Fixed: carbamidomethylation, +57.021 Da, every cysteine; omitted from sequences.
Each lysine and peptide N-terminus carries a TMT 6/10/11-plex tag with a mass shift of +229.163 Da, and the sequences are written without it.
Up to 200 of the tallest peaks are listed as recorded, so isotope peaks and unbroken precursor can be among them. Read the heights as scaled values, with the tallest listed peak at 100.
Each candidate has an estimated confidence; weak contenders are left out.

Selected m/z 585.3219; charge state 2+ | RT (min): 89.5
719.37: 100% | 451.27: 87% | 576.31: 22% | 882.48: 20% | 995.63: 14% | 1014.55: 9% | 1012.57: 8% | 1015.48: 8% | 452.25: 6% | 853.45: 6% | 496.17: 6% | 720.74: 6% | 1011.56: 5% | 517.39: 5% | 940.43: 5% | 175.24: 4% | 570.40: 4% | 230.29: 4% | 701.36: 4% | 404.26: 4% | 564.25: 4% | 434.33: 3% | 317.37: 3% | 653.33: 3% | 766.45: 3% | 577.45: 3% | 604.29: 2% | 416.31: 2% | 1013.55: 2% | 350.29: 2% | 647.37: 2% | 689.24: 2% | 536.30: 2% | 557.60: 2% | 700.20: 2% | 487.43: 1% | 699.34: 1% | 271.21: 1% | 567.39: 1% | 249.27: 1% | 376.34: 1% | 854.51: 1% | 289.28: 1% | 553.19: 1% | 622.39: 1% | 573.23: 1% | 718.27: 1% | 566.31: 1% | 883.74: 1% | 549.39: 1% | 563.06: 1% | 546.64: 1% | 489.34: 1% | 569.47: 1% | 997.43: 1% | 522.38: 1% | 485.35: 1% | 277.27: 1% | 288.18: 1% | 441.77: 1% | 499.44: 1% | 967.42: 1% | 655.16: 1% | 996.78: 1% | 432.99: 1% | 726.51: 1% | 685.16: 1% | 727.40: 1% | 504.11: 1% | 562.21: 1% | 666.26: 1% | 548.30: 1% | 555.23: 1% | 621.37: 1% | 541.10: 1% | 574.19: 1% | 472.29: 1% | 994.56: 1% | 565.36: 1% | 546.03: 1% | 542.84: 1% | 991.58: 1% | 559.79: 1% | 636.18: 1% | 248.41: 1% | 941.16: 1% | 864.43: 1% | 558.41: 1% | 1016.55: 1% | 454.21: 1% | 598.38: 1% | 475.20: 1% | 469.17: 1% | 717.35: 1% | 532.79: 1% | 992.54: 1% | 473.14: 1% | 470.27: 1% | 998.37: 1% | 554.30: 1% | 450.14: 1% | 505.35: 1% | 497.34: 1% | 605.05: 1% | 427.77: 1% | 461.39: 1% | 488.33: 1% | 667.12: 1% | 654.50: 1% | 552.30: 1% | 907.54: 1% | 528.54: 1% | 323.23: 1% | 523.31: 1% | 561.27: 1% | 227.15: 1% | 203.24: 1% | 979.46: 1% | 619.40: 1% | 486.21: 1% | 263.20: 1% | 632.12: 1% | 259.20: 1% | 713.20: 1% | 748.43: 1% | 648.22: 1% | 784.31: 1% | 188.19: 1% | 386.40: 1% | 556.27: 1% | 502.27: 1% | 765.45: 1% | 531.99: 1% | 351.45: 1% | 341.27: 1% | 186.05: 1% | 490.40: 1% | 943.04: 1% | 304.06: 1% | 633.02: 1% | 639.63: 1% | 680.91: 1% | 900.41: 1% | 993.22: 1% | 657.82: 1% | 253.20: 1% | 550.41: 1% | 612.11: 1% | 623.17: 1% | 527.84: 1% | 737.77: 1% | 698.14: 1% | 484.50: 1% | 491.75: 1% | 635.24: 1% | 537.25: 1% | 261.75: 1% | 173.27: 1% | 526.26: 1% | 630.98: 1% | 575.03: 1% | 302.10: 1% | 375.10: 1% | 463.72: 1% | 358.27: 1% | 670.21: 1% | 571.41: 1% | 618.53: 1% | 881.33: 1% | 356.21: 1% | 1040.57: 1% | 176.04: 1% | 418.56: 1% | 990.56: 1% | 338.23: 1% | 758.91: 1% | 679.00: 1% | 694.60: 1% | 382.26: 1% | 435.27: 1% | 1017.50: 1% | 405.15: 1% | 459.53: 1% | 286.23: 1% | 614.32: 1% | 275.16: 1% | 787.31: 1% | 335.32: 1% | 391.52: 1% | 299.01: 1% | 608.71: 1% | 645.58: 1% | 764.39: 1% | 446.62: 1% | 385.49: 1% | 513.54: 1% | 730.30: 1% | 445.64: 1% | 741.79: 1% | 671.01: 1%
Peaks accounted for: [(175.24, "y1"), (317.37, "b1"), (404.26, "b2"), (405.15, "b2 isotope"), (434.33, "y3-NH3"), (435.27, "y3-NH3 isotope"), (451.27, "y3"), (452.25, "y3 isotope"), (517.39, "b3"), (576.31, "parent-H2O^2+"), (604.29, "b4"), (653.33, "y5"), (654.50, "y5 isotope"), (701.36, "b5-H2O"), (719.37, "b5"), (766.45, "y6"), (853.45, "y7"), (854.51, "y7 isotope"), (882.48, "b6"), (995.63, "b7"), (996.78, "b7 isotope")]
Peptide candidates: {"SSLSDYLR": "near certain"}
Mods: only the fixed ones | Error: +0.1 ppm | Intensity explained: 64% | Bond coverage: 7 of 7 | Protein: Myb-like domain-containing protein (PAPYR_9068, A0ABQ8U989) | Protein positions: 92-99 | Taxon: Paratrimastix pyriformis | Measured neutral mass: 1168.629 Da | Order not fixed by the main ion series: none

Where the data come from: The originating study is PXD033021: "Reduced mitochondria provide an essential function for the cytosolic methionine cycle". The sample originates from Paratrimastix pyriformis. Conditions of this sample: material: cells; tmt channels: differential centrifugation subcellular fractions (LOPIT). The proteins were cleaved with trypsin. Measured on Orbitrap Fusion (CID). The fragment scans are low resolution (about ±0.5 m/z).